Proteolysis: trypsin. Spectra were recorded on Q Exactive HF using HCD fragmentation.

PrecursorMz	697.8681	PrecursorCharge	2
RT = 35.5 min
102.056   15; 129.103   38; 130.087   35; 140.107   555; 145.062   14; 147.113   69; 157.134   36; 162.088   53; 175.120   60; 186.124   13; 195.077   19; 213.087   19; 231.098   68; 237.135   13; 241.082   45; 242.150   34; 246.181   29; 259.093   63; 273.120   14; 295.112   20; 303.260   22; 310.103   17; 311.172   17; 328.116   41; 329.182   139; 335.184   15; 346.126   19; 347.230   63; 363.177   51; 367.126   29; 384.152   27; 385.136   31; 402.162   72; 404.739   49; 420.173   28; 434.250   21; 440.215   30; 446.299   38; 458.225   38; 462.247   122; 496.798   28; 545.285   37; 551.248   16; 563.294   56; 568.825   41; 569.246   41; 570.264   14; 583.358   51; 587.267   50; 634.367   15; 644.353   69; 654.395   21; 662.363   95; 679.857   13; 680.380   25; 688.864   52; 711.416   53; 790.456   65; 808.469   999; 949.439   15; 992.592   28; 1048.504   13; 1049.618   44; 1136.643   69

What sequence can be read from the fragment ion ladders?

The precursor's neutral mass is 1393.722 Da, given m/z 697.8681 and charge 2+.

The y-ion series, read from the C-terminus, with a start of 19.018 (water plus a proton):
y1 147.113: +128.095 = K
y2 246.181: +99.068 = V
y3 347.230: +101.049 = T
y4 446.299: +99.069 = V
y5 583.358: +137.059 = H
y6 654.395: +71.037 = A
y7 711.416: +57.021 = G
y8 808.469: +97.053 = P
y 992.592: +184.123 = maybe A + L/I; order not shown
y 1049.618: +57.026 = G
y 1136.643: +87.025 = S
From: last y ion; to: whole peptide (MH+); difference: 258.09 = a mass that would fit E + E

The b-ion series, read from the N-terminus, with a start of 1.007 (one proton):
b2 259.093: +258.086 = a mass that would fit E + E
b3 346.126: +87.033 = S
b5 587.267: +241.141 = maybe L/I + Q; order not shown
b 949.439: +362.172 = an open gap
b 1048.504: +99.065 = V
Last b -> MH+ - H2O (whole peptide): 328.21 = an open gap

These singly charged ions give only part of the sequence: (258.086 Da)SG(184.123 Da)PGAHVTVK.

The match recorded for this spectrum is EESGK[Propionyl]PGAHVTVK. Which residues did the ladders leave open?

Gap 258.086 -> EE (258.085)
Gap 184.123 -> K[Propionyl] (184.121)
The whole peptide comes to 1393.720 Da, against 1393.722 measured.

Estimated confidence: 0.90
Labelled peaks:
  147.113 y1
  246.181 y2
  347.230 y3
  446.299 y4
  583.358 y5
  654.395 y6
  711.416 y7
  808.469 y8
  404.739 y8++
  992.592 y9
  496.798 y9++
  1049.618 y10
  1136.643 y11
  568.825 y11++
  259.093 b2
  346.126 b3
  587.267 b5
  949.439 b9
  1048.504 b10
  129.103 y1-H2O
  130.087 y1-NH3
  790.456 y8-H2O
  241.082 b2-H2O
  328.116 b3-H2O
  385.136 b4-H2O
  102.056 a1
  231.098 a2
  688.864 parent-H2O++
  145.062 internal SG
  237.135 internal HV
  242.150 internal GK[Propionyl]
  311.172 internal SGK[Propionyl]-H2O
  329.182 internal SGK[Propionyl]
  363.177 internal PGAH
  458.225 internal ESGK[Propionyl]
  462.247 internal PGAHV
  563.294 internal PGAHVT